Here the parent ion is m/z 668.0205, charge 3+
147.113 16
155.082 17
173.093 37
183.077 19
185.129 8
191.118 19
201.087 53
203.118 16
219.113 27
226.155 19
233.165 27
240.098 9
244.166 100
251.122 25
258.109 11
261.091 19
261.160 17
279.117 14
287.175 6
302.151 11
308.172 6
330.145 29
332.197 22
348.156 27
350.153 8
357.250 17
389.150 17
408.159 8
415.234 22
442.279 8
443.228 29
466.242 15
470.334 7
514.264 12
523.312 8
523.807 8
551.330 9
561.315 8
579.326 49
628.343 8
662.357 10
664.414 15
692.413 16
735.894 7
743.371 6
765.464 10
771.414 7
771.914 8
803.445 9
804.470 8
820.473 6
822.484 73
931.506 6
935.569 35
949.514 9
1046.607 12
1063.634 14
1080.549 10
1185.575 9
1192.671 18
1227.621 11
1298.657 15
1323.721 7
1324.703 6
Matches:
#1 EAFLAFMEQLGTGHLLPK, 99%
Modifications: none
Elemental formula: C93H144N22O25S
Error: +0.2 ppm
Cleavages seen: 15 of 17
From protein: Ras-related protein Rab-44 (RAB44, Q7Z6P3)
Position in protein: 148-165
Species: Homo sapiens
Labelled peaks:
mz,ion
147.113,y1
173.093,a2
183.077,b2-H2O
185.129,internal LA
191.118,internal AF-CO
201.087,b2
219.113,internal AF
226.155,y2-H2O
233.165,internal FL-CO
240.098,internal EQ-H2O
244.166,y2
251.122,internal FM-CO
258.109,internal EQ
261.091,internal ME
261.160,internal FL
279.117,internal FM
308.172,internal GHL
330.145,b3-H2O
332.197,internal AFL
348.156,b3
350.153,internal AFM
357.250,y3
389.150,internal MEQ
408.159,internal FME
443.228,b4-H2O
470.334,y4
514.264,b5-H2O
523.312,y10-H2O++
523.807,y10-NH3++
662.357,y12++
664.414,y6
735.894,y13++
765.464,y7
771.414,y14++
771.914,y14++ M+1
804.470,y8-H2O
822.484,y8
935.569,y9
1046.607,y10-NH3
1063.634,y10
1192.671,y11
1323.721,y12

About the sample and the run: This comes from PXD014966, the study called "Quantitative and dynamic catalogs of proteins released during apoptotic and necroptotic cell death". The sample was taken from Homo sapiens. Recorded for this sample: time: 3 h; method: label-free. The peptides result from digestion with trypsin. Fragmentation: HCD.